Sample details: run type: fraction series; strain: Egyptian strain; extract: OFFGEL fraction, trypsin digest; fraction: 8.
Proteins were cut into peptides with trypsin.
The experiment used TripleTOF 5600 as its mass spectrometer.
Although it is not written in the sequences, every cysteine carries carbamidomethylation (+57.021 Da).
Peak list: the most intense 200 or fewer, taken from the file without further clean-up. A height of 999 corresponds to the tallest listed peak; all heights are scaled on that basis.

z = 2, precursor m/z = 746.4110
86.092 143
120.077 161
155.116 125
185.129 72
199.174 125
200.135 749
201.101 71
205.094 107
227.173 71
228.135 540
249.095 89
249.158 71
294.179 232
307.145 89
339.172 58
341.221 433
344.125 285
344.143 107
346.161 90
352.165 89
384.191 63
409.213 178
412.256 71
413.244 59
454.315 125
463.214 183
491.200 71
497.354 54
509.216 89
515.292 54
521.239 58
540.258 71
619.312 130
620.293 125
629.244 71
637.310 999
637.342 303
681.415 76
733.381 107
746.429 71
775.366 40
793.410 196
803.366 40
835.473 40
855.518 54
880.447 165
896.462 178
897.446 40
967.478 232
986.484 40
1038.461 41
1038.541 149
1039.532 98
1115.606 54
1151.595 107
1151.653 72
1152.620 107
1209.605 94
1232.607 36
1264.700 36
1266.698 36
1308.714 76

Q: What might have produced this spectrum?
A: NILLASSGVPMDFK (high)

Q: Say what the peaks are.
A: internal-LA 185.129 | a2 200.135 | b2 228.135 | y2 294.179 | b3 341.221 | y3 409.213 | b4 454.315 | internal-PMDF 491.200 | y4 540.258 | y5-H2O 619.312 | y5-NH3 620.293 | y5 637.310 | b7-H2O 681.415 | y7-H2O 775.366 | y7 793.410 | b9 855.518 | y8 880.447 | y9 967.478 | y10 1038.461 | y11 1151.595 | y12 1264.700

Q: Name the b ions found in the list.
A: b2, b3, b4 and b9.

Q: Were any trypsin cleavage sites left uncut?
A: No missed sites.